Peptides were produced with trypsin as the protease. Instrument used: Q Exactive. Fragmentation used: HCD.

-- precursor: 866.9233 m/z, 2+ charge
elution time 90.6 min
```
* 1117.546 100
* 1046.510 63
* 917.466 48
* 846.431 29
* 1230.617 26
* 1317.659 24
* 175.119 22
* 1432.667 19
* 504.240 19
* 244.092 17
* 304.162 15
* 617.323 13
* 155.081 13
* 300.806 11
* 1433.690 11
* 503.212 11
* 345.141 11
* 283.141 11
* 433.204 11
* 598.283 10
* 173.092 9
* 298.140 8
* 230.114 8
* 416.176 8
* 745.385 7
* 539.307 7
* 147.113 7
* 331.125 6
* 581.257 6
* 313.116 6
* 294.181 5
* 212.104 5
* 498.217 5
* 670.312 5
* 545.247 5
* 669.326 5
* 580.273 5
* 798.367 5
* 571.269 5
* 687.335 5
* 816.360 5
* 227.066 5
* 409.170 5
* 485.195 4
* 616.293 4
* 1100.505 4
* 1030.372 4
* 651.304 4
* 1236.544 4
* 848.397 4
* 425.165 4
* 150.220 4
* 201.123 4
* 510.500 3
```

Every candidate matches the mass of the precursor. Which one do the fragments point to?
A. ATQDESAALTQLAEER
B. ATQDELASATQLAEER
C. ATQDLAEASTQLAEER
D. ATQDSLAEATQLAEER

D, ATQDSLAEATQLAEER. How many b and y ions does each candidate match? 11 for A, 13 for B, 11 for C and 17 for D.

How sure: 99%
Interpreted peaks: y1 (175.119), y2 (304.162), y3 (433.204), y4 (504.240), y5 (617.323), y6 (745.385), y7 (846.431), y8 (917.466), y9 (1046.510), y10 (1117.546), y11 (1230.617), y12 (1317.659), b2 (173.092), b4 (416.176), b5 (503.212), b6 (616.293), b7 (687.335), y10-NH3 (1100.505), b2-H2O (155.081), b3-H2O (283.141), b5-H2O (485.195), b6-H2O (598.283), b7-H2O (669.326), b7-NH3 (670.312), b8-H2O (798.367), SL internal (201.123), TQ-H2O internal (212.104), TQ internal (230.114), QD internal (244.092), QDS-H2O internal (313.116), QDS internal (331.125), TQD internal (345.141)